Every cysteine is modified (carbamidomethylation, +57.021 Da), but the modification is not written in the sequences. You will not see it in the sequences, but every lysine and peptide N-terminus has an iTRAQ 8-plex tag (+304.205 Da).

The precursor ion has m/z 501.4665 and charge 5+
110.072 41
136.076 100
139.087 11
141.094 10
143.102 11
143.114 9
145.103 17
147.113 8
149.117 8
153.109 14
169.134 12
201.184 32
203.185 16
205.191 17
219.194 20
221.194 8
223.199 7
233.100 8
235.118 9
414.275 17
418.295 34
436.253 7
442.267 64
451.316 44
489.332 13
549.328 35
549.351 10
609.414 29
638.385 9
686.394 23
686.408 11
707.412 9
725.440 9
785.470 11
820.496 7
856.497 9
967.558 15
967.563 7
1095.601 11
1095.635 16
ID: HPVSLEQYLMEGSYNK
Conf.: strong, 90%
Close rivals: none in contention
PTMs: only the fixed ones | Elemental formula: C98[13C]14H175N27[15N]2O33S | Precursor mass error: -3.1 ppm | Share of listed intensity explained: 45% | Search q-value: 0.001 | Protein: 26S proteasome non-ATPase regulatory subunit 8 (PSMD8, A0ABI8AHL7) | Species: Felis catus | Precursor neutral mass: 2502.296 Da | Order taken from the database: P2-V3, S4-E6, Y8-L9, M10-N15
Annotated peaks:
immonium Y	136.076
b1+	442.267
y1+	451.316
immonium H	110.072
b9++	686.394
a1+	414.275
b6+	967.558
b7+	1095.601
b3+	638.385
b4-H2O+	707.412
b5-H2O+	820.496

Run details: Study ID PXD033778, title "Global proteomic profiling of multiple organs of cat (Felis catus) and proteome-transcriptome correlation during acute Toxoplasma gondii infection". Sampled organism(s): Felis catus. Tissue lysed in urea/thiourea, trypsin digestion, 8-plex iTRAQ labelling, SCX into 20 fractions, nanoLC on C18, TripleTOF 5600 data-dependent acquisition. Experimental condition: time: 7 days post-infection. Proteins were digested with trypsin. Mass spectrometer: TripleTOF 5600.